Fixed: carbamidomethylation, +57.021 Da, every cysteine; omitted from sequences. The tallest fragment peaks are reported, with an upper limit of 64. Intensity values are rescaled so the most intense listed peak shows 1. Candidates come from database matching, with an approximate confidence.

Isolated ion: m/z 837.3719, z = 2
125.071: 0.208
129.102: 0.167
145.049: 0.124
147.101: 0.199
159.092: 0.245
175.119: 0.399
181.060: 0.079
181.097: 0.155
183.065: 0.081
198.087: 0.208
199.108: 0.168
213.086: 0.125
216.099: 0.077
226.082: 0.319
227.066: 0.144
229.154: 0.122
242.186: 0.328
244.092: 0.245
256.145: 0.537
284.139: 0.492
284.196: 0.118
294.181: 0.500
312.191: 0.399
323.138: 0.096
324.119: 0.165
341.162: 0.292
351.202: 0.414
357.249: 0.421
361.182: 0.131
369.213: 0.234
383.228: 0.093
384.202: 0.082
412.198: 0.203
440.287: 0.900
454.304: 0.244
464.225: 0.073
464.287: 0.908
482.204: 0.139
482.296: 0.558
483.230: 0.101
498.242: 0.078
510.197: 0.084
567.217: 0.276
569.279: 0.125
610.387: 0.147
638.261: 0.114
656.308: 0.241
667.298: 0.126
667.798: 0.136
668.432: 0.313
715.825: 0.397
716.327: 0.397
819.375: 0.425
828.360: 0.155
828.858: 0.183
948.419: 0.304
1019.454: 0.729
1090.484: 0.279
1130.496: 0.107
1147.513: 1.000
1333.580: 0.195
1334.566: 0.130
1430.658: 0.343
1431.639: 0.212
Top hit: QDPWGAAEYSAHADR
Confidence: confident
Lower-ranked matches: nothing close
Elemental formula: C72H100N22O25 | Theoretical neutral mass: 1672.7230 Da | Mass error: +3.7 ppm | Bonds covered: 12 of 14 | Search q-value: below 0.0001 | Measured neutral mass: 1672.729 Da
Assignments:
159.092,imm(W)
175.119,y1
213.086,internal DP
216.099,a2
226.082,b2-H2O
227.066,b2-NH3
244.092,b2
256.145,internal PW-CO
284.139,internal PW
323.138,b3-H2O
324.119,b3-NH3
341.162,internal PWG
361.182,y3
412.198,internal PWGA
498.242,y4
510.197,b4-NH3
567.217,b5-NH3
569.279,y5
638.261,b6-NH3
656.308,y6
667.298,y12^2
667.798,y12^2+i
715.825,y13^2
716.327,y13^2+i
819.375,y7
828.360,parent-H2O^2
828.858,parent-NH3^2
948.419,y8
1019.454,y9
1090.484,y10
1130.496,y11-NH3
1147.513,y11
1333.580,y12
1430.658,y13

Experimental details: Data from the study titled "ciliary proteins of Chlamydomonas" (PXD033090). The sample originates from Chlamydomonas reinhardtii. The sample: strain: 21gr (CC-1690, mt+); genotype: wild type; material: cilia. Protein cleavage by trypsin. Fragmentation by HCD; spectra measured on Q Exactive HF.